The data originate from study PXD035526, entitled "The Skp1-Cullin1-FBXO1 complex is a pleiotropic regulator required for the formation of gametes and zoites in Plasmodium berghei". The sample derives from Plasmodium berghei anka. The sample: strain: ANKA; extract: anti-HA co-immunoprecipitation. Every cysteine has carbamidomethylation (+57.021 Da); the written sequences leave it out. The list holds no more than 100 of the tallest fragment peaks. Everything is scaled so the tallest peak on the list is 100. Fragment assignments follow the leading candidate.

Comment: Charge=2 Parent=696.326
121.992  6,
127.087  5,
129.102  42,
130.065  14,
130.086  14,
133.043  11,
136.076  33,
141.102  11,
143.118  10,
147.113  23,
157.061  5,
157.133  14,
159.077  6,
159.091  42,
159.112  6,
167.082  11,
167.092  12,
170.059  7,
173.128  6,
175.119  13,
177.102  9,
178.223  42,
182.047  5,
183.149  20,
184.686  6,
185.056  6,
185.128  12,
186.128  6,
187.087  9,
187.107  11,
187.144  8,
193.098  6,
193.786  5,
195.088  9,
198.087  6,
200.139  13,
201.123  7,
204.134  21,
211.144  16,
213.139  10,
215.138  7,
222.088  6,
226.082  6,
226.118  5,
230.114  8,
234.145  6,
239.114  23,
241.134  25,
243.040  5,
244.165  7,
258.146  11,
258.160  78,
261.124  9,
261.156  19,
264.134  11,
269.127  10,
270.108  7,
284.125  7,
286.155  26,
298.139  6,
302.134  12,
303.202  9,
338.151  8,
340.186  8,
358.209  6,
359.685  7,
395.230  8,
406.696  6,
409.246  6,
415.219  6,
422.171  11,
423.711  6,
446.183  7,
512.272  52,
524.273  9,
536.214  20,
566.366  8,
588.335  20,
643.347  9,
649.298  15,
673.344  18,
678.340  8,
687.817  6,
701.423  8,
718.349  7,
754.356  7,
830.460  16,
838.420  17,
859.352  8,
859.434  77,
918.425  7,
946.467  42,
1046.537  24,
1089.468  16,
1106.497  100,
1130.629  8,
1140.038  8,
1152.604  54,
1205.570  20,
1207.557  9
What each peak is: 147.113 y1 +K, 422.171 y3 +CD, 536.214 y4 +N, 649.298 y5 +L, 859.434 y7 +PL, 946.467 y8 +S, 1106.497 y9 +C, 1205.570 y10 +V, 286.155 b2 +WV, 446.183 b3 +C, 129.102 y1-H2O, 130.086 y1-NH3, 1089.468 y9-NH3, 258.160 a2, 687.817 precursor-NH3 2+, 133.043 immonium C(cam), 159.091 immonium W
Shortlist:
1. WVCSPLLNCDK (confident, 99%)
Modified residues: only the fixed ones
Molecular formula: C60H94N16O18S2
Backbone bonds with an ion: 8 of 10
Order not shown by the fragments: P5-L6, C9-D10